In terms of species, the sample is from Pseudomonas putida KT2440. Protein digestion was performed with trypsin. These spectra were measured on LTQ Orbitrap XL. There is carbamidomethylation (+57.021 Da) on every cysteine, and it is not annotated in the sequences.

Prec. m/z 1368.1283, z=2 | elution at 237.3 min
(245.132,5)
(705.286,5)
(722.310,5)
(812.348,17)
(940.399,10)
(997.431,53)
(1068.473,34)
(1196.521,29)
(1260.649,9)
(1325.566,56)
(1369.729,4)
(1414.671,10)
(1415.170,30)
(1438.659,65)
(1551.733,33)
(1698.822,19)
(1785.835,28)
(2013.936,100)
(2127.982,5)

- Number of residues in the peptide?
  25 residues in total.

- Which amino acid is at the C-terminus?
  The residue is arginine (R).

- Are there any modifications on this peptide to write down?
  Modifications to report: none.

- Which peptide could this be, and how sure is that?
  * LMYEANPMSFIIEQAGGASTNGYDR (confidence 99%)

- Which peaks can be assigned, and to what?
  812.348 is y7+; 940.399 is y9+; 997.431 is y10+; 1068.473 is y11+; 1196.521 is y12+; 1325.566 is y13+; 1438.659 is y14+; 1551.733 is y15+; 1698.822 is y16+; 1785.835 is y17+; 2013.936 is y19+; 2127.982 is y20+; 245.132 is b2+; 722.310 is b6+; 705.286 is b6-NH3+

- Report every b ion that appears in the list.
  b2 and b6.

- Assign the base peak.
  The signal at m/z 2013.936 corresponds to y19+, namely the last 19 residues (PMSFIIEQAGGASTNGYDR), charge 1+.

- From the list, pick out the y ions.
  y7, y9, y10, y11, y12, y13, y14, y15, y16, y17, y19 and y20.